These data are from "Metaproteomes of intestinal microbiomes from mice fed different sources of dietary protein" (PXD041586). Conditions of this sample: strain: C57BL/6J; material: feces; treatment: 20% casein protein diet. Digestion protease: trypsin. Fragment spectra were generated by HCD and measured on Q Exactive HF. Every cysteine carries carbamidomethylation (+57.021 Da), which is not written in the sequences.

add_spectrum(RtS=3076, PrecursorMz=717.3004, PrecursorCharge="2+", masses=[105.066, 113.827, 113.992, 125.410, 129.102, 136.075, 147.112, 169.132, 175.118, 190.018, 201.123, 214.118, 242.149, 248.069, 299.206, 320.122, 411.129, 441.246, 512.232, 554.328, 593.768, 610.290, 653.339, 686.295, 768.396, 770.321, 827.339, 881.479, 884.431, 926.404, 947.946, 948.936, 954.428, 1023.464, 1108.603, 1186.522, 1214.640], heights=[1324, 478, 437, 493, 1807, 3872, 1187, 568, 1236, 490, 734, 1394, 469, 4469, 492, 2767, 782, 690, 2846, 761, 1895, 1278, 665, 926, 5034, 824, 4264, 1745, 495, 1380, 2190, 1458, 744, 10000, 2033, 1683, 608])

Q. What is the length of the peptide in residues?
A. A total of 13 residues.

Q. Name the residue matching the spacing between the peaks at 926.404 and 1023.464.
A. The residue mass of proline (P) is 97.053, which matches the gap of 97.060.

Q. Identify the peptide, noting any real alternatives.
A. {"SCYPVGCGSSGFR": "firm"}

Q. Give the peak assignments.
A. immonium Y at 136.08 | y1 at 175.12 | b2 at 248.07 | b3 at 411.13 | y10²⁺ at 512.23 | y11²⁺ at 593.77 | y6 at 610.29 | y7 at 770.32 | y8 at 827.34 | y9 at 926.40 | y10 at 1023.46 | y11 at 1186.52

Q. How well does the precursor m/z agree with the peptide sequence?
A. The calculated m/z comes out at 717.3005, for an error of -0.1 ppm.

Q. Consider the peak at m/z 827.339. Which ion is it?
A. m/z 827.339: y8, the last 8 residues (GCGSSGFR), charge 1+.